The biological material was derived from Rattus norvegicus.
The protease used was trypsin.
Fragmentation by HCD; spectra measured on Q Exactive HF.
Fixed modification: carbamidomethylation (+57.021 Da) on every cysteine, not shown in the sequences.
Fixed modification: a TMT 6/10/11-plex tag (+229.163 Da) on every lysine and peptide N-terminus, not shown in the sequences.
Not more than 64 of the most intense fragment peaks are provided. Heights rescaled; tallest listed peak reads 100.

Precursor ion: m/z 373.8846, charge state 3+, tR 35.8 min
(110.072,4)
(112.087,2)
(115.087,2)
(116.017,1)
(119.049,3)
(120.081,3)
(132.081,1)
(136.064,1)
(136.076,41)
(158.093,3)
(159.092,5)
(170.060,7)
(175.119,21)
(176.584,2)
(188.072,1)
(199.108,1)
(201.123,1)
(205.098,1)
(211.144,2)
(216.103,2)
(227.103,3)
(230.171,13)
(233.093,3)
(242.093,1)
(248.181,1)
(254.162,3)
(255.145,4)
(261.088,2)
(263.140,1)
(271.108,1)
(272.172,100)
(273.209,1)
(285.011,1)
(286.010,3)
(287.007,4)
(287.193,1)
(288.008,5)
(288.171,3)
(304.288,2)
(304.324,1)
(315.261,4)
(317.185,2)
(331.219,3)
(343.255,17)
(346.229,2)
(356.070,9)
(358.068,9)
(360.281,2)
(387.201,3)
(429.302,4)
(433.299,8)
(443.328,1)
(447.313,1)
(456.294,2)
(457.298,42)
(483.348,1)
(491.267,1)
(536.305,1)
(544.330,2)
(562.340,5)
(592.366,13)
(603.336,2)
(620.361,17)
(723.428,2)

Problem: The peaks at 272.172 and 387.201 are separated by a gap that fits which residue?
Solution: The observed gap, 115.029, agrees with the residue mass of aspartate (D), 115.027.

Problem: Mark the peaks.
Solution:
ion	m/z
imm R-NH3	112.087
imm Y	136.076
y1-NH3	158.093
y1	175.119
whole tag	230.171
y2-H2O	254.162
y2-NH3	255.145
y2	272.172
a1	315.261
b1	343.255
y3	387.201
a2	429.302
b2	457.298
a3	592.366
b3-NH3	603.336
b3	620.361

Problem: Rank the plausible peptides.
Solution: LNYLDPR
Est. probability: 98%